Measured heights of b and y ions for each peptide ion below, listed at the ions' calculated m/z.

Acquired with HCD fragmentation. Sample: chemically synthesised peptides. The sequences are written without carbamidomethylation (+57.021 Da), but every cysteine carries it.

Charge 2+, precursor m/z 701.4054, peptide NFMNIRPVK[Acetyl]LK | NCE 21
147.113 (440) <y1>
260.197 (270) <y2>
262.119 (380) <b2>
430.302 (250) <y3>
570.850 (430) <y9^2>
571.811 (959) <b9^2>
626.424 (639) <y5>
628.353 (330) <b10^2>
644.384 (280) <y10^2>
776.387 (729) <b6>
972.508 (250) <b8>
1009.652 (260) <y8>
1142.614 (649) <b9>
1255.698 (999) <b10>

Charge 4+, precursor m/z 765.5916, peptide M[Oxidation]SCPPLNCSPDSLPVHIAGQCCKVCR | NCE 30
175.119 (20) <y1>
235.075 (170) <b2>
335.150 (20) <y2>
395.105 (639) <b3>
463.550 (70) <y11^3>
528.923 (180) <y13^3>
569.749 (60) <y9^2>
589.211 (30) <b5>
595.629 (40) <y15^3>
626.291 (90) <y10^2>
666.322 (240) <y17^3>
694.821 (220) <y11^2>
695.333 (190) <y18^3>
702.295 (160) <b6>
722.344 (30) <y5>
744.355 (40) <y12^2>
792.881 (659) <y13^2>
816.338 (100) <b7>
849.423 (60) <y14^2>
856.736 (200) <y22^3>
882.374 (70) <y6>
889.087 (999) <y23^3>
892.939 (240) <y15^2>
942.431 (20) <y24^3>
950.453 (150) <y16^2>
998.979 (909) <y17^2>
1042.495 (150) <y18^2>
1067.454 (140) <y8>
1122.511 (70) <y19^2>
1138.491 (180) <y9>
1179.532 (70) <y20^2>
1251.575 (80) <y10>

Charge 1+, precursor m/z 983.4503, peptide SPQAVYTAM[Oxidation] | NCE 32
166.053 (150) <y1>
185.092 (50) <b2>
237.090 (210) <y2>
313.151 (190) <b3>
338.138 (100) <y3>
384.188 (999) <b4>
483.256 (440) <b5>
501.201 (110) <y4>
600.270 (20) <y5>
646.320 (80) <b6>
747.367 (30) <b7>
818.404 (10) <b8>